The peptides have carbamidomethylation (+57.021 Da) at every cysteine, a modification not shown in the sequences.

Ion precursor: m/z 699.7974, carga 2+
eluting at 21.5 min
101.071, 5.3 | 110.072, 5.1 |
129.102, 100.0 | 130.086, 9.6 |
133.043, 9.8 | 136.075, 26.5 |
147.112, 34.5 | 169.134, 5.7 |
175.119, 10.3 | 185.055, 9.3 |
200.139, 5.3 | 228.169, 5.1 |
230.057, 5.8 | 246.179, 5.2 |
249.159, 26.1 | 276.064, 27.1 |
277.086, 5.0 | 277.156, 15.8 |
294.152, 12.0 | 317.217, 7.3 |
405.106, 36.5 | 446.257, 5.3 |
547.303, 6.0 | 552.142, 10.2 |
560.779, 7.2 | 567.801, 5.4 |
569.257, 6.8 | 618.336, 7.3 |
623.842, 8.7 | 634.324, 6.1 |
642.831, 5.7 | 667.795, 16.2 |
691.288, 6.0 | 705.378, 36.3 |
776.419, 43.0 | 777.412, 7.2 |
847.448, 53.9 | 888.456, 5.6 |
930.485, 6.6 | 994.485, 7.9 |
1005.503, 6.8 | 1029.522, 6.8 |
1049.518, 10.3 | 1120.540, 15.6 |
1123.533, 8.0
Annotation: y1-H2O at 129.102; y1-NH3 at 130.086; a1 at 133.043; y1 at 147.112; y2-H2O at 228.169; y2 at 246.179; b2 at 276.064; int EM[Oxidation] at 277.086; y3 at 317.217; b3 at 405.106; y4 at 446.257; y5 at 547.303; b4 at 552.142; y6 at 618.336; prec-CH4SO²⁺ at 667.795; prec-NH3²⁺ at 691.288; y7 at 705.378; y8 at 776.419; y9 at 847.448; y10-CH4SO at 930.485; y10 at 994.485; y11 at 1123.533
Best hit: CDEM[Oxidation]AASATEAVK - 0.99
Modifications: oxidation on M4; Molecular formula: C54H91N15O24S2; Precursor mass error: -0.0 ppm; Bond coverage: 11 of 12; Stretches of unproven order: C1-D2

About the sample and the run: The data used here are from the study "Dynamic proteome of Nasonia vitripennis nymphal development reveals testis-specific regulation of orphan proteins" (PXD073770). The sample originates from Nasonia vitripennis. Digestion enzyme: trypsin. MS instrument: Q Exactive HF.